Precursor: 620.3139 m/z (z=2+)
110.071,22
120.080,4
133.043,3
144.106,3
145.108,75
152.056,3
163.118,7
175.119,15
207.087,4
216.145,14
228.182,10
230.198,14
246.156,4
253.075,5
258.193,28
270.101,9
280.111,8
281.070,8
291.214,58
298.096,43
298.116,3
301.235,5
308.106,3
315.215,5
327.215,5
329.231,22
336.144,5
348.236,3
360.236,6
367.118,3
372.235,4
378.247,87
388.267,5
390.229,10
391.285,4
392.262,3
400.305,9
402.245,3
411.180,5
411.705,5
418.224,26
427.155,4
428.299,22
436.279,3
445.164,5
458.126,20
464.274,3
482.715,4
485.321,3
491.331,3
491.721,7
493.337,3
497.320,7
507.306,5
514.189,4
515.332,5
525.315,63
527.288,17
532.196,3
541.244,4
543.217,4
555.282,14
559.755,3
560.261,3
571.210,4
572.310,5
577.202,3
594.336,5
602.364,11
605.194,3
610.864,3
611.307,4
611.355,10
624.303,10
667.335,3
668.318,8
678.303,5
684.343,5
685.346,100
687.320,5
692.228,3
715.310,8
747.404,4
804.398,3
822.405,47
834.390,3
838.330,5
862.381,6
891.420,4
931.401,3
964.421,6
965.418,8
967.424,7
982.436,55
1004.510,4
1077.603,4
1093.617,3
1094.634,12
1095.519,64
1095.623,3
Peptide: [iTRAQ4plex]-IC[Carbamidomethyl]HC[Carbamidomethyl]FSK[iTRAQ4plex] - confident, 99%
Formula: C48[13C]6H86N14[15N]2O13S2
Cleavages seen: 6 of 6
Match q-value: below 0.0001
Protein: DnaJ homolog subfamily C member 3 (Dnajc3, Q91YW3)
Protein positions: 312-318
Organism: Mus musculus
Measured neutral mass: 1238.613 Da
Residues whose order the peaks leave open: none
Marked peaks:
| m/z | ion |
|---|---|
| 110.071 | imm. H |
| 120.080 | imm. F |
| 133.043 | imm. C(cam) |
| 145.108 | tag ion |
| 230.198 | a1 |
| 258.193 | b1 |
| 270.101 | C[Carbamidomethyl]H-CO internal |
| 280.111 | C[Carbamidomethyl]F-CO internal |
| 291.214 | y1 |
| 298.096 | C[Carbamidomethyl]H internal |
| 308.106 | C[Carbamidomethyl]F internal |
| 360.236 | y2-H2O |
| 378.247 | y2 |
| 390.229 | a2 |
| 411.705 | y5^2 |
| 418.224 | b2 |
| 445.164 | HC[Carbamidomethyl]F internal |
| 458.126 | C[Carbamidomethyl]HC[Carbamidomethyl] internal |
| 482.715 | y6-H2O^2 |
| 491.721 | y6^2 |
| 507.306 | y3-H2O |
| 525.315 | y3 |
| 527.288 | a3 |
| 532.196 | HC[Carbamidomethyl]FS internal |
| 555.282 | b3 |
| 605.194 | C[Carbamidomethyl]HC[Carbamidomethyl]F internal |
| 611.307 | prec-H2O^2 |
| 667.335 | y4-H2O |
| 668.318 | y4-NH3 |
| 685.346 | y4 |
| 687.320 | a4 |
| 715.310 | b4 |
| 804.398 | y5-H2O |
| 822.405 | y5 |
| 834.390 | a5 |
| 862.381 | b5 |
| 931.401 | b6-H2O |
| 964.421 | y6-H2O |
| 982.436 | y6 |

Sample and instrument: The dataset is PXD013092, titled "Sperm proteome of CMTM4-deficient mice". Species sampled: Mus musculus. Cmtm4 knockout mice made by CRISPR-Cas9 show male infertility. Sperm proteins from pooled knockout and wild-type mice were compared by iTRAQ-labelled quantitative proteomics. Conditions of this sample: material: sperm; itraq mix: Cmtm4 knockout and wild type. Digested with trypsin. Instrument = Q Exactive.